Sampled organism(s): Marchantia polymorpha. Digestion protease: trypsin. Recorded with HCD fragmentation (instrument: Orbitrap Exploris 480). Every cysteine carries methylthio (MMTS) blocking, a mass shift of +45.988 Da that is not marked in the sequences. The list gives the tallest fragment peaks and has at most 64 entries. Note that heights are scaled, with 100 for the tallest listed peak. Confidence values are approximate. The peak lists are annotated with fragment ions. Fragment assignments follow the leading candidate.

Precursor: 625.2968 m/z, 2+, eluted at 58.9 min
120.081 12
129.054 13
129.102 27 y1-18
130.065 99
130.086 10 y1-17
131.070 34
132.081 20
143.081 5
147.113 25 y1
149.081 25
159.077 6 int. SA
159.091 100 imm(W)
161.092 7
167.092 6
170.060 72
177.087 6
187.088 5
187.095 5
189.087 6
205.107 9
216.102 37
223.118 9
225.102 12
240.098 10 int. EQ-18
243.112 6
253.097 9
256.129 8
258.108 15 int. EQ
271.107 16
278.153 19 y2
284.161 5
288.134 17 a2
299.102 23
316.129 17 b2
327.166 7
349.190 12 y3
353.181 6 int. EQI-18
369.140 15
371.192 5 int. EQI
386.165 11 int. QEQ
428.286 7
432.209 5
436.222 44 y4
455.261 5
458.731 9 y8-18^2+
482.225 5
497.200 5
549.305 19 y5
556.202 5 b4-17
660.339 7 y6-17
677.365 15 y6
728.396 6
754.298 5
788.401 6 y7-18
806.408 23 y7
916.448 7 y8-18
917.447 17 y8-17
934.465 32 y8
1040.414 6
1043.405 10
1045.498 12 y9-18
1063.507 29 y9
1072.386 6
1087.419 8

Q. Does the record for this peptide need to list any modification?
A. Negative.

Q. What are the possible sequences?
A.
  WEQEQISAMK, very high